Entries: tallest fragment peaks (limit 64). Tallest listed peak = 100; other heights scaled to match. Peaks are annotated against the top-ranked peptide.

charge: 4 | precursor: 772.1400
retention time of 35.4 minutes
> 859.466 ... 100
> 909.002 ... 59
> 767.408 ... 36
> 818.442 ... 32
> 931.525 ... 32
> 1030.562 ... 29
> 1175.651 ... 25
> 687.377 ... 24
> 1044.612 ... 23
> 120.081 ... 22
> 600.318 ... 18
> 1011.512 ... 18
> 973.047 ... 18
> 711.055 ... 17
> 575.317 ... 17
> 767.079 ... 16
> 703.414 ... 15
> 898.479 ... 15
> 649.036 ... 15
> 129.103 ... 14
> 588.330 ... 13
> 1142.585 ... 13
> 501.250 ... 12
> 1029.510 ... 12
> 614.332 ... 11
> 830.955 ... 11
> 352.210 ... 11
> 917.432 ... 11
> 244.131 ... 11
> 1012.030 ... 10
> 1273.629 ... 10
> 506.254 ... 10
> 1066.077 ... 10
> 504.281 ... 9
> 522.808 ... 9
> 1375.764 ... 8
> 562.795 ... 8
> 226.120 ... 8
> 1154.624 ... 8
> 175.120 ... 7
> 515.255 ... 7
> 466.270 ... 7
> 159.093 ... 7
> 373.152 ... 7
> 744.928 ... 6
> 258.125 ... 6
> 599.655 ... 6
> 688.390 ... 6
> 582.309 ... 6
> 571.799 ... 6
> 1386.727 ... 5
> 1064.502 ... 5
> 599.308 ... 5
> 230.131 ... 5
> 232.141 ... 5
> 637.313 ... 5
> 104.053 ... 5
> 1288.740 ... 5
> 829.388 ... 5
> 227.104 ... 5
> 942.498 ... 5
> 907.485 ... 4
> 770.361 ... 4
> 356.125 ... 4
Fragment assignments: y1 +R at 175.120; y2 +G at 232.141; y6 at 614.332; y11 at 1154.624; y17^2 at 898.479; b7 at 770.361; b8 +F at 917.432; b9 +F at 1064.502; imm. M at 104.053; imm. F at 120.081
Peptide candidates:
#1 ANHLYGNFFPEPQAMLTPDSKLPGLDGR (90%)
Modifications: none
Calculated mass: 3084.5127 Da
Intensity explained: 11%
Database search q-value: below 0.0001
From protein: Tryptophan--tRNA ligase (trpS, A0A4P6HIJ7)
Precursor neutral mass: 3084.531 Da
Likely also present: WADKVGGDISIMLLDKASLER, 3+, precursor 773.08. Ions: b2 at 258.125; b3 at 373.152; b4 at 501.250; y4 at 504.281; y5 at 575.317; b5 at 600.318; y6 at 703.414; y7 at 818.442; b8 at 829.388; y8 at 931.525; b10 at 1029.510; y9 at 1044.612; b11 at 1142.585; y10 at 1175.651; b12 at 1273.629; y11 at 1288.740; y12 at 1375.764

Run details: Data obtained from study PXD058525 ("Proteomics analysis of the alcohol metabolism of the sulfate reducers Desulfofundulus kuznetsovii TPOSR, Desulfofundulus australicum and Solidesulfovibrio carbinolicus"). The peptides result from digestion with trypsin. The spectra come from Orbitrap Exploris 480, and fragmentation was by HCD.